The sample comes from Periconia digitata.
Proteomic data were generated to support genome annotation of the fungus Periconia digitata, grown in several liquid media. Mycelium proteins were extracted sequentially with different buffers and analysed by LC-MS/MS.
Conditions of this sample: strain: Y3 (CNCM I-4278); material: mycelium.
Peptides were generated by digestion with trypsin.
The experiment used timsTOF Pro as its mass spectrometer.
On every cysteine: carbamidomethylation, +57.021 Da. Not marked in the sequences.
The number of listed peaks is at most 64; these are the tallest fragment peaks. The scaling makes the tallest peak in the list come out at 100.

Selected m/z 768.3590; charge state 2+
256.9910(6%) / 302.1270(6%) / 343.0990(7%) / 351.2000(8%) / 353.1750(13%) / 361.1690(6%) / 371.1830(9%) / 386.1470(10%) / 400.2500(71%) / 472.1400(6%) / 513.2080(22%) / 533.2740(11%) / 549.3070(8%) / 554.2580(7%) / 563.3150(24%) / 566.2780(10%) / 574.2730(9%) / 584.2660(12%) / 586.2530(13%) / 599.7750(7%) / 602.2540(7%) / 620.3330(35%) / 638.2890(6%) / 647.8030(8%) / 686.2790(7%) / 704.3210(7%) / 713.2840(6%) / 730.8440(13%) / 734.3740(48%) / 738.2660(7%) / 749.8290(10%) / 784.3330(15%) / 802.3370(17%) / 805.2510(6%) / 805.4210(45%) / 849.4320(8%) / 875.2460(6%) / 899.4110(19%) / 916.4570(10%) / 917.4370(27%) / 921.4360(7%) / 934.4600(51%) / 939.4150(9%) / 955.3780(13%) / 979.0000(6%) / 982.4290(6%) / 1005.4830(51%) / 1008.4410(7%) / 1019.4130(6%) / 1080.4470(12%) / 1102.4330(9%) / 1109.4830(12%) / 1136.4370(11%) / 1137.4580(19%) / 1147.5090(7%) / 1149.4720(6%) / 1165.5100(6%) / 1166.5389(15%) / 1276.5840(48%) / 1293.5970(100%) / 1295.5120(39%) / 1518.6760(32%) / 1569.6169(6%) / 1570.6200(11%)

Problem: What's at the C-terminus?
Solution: Lysine, i.e. K.

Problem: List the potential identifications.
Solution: ELQCAEANGYPGVK
ID confidence: 99%

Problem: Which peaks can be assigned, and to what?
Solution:
1293.60 y12
400.25 y4
934.46 y9
1005.48 y10
1276.58 y12-NH3
734.37 y7
805.42 y8
620.33 y6
917.44 y9-NH3
563.32 y5
513.21 b4-H2O
802.34 b7
784.33 b7-H2O
353.18 b3-H2O
955.38 b9-H2O
1136.44 b10
916.46 y9-H2O
371.18 b3
574.27 y11-H2O++
602.25 b5
1147.51 y11-H2O
713.28 b6-H2O
1165.51 y11
638.29 y12-H2O++